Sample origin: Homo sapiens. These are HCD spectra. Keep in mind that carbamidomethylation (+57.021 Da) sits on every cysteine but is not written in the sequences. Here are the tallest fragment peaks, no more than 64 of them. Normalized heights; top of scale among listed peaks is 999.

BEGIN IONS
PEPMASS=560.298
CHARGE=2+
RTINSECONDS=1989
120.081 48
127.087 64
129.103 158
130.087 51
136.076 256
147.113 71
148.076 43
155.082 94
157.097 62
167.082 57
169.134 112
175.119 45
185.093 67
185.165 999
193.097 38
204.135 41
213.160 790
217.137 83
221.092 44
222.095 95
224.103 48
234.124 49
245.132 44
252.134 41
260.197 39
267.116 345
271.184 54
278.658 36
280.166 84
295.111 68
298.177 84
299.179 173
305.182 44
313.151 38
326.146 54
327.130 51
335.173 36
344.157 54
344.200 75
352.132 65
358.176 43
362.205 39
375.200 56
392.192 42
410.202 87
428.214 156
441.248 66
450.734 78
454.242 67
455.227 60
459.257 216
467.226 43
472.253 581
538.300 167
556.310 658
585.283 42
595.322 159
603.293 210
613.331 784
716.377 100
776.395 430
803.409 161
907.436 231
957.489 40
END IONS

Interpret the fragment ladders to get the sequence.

The precursor m/z of 560.298 at charge 2+ translates to a neutral mass of 1118.581 Da.

y series, C-terminal residue first, counted from water plus a proton (19.018):
y1 147.113: +128.095 = K
y2 204.135: +57.022 = G
y3 305.182: +101.047 = T
y4 362.205: +57.023 = G
y5 459.257: +97.052 = P
y6 556.310: +97.053 = P
y7 613.331: +57.021 = G
y8 776.395: +163.064 = Y
y9 907.436: +131.041 = M
Last y -> MH+ (whole peptide): 212.15 = a gap (could be L/I + V, in either order)

The b series goes from the N-terminus, and its starting value is a proton (1.007):
b2 213.160: +212.153 = a gap (could be L/I + V, in either order)
b3 344.200: +131.040 = M

From these steps alone: [212.153]MYGPPGTGK.

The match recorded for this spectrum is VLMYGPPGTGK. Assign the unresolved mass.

VL weighs 212.152, for the gap of 212.153.
Total: 1118.579 Da calculated, 1118.581 Da from the precursor.

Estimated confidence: almost certain
Peak labels: 147.11 y1 +K, 204.14 y2 +G, 305.18 y3 +T, 362.21 y4 +G, 459.26 y5 +P, 556.31 y6 +P, 278.66 y6(2+), 613.33 y7 +G, 776.40 y8 +Y, 907.44 y9 +M, 213.16 b2 +VL, 344.20 b3 +M, 129.10 y1-18, 130.09 y1-17, 441.25 y5-18, 538.30 y6-18, 595.32 y7-18, 185.17 a2, 127.09 internal GP-28, 155.08 internal GP, 193.10 internal YG-28, 217.14 internal LM-28, 221.09 internal YG, 245.13 internal LM, 252.13 internal GPP, 267.12 internal MY-28, 295.11 internal MY, 313.15 internal PGTG, 352.13 internal MYG, 410.20 internal PPGTG, 136.08 imm. Y